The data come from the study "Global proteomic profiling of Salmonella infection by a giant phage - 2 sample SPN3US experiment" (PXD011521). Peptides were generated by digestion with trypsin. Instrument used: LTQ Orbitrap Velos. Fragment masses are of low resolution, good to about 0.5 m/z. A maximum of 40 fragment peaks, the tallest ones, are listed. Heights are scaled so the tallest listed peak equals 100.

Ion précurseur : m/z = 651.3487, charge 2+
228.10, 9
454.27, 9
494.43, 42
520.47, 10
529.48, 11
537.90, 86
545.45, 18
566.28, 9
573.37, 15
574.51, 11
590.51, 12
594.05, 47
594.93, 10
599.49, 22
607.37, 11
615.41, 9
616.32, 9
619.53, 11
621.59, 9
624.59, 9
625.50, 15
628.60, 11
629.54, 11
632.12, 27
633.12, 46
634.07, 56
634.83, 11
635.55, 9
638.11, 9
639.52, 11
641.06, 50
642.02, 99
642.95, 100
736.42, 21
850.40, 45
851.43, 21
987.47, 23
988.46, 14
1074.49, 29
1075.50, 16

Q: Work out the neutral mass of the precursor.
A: Neutral mass: 1300.683 Da; formula: (m/z − 1.00728) × 2.

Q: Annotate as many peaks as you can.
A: b2 = 228.10, y4-H2O = 454.27, y8^2 = 494.43, y9^2 = 537.90, b5 = 566.28, y5 = 573.37, y10^2 = 594.05, p-H2O^2 = 642.02, y6 = 736.42, y7 = 850.40, y7 iso1 = 851.43, y8 = 987.47, y8 iso1 = 988.46, y9 = 1074.49, y9 iso1 = 1075.50

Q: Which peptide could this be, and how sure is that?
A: NLSHNYTLLAR (confidence 99%)